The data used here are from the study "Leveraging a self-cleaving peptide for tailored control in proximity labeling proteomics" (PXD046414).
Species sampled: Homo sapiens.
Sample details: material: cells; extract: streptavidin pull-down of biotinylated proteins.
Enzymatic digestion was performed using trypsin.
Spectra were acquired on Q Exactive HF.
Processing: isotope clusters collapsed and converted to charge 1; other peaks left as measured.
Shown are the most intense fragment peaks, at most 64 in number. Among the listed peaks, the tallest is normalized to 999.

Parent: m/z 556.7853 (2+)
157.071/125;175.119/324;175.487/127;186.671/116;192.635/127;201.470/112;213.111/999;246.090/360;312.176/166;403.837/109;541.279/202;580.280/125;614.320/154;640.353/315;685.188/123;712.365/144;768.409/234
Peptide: MNVQVTQHR [0.99]
Calculated mass: 1111.5557 Da
Error: +0.3 ppm
Bonds covered: 6 of 8
From protein: Zinc finger protein 638 (ZNF638, Q14966)
Protein positions: 69-77
Neutral mass: 1111.556 Da
Order not shown by the fragments: M1-N2, T6-Q7
Assignments: [(246.090, "b(2)"), (175.119, "y(1)"), (640.353, "y(5)"), (768.409, "y(6)"), (541.279, "y(4)"), (312.176, "y(2)")]